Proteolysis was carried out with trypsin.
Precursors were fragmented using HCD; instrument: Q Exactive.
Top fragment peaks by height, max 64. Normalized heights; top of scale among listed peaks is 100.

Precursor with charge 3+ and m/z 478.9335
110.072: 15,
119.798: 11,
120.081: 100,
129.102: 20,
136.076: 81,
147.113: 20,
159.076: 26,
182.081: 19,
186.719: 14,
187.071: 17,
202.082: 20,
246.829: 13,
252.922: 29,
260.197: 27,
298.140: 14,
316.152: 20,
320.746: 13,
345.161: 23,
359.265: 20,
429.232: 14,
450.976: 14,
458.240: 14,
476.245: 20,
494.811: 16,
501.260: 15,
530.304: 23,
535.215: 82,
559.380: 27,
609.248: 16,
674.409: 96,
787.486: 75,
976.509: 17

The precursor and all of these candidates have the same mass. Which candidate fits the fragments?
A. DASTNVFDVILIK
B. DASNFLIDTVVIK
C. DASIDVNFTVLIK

Candidate B, DASNFLIDTVVIK.

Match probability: 0.99
Fragment annotation:
immonium F 120.081
y1-H2O 129.102
y1 147.113
a2 159.076
b2 187.071
int. SN 202.082
y2 260.197
int. DTV-H2O 298.140
int. DTV 316.152
y3 359.265
int. IDTV 429.232
b5 535.215
y5 559.380
y6 674.409
y7 787.486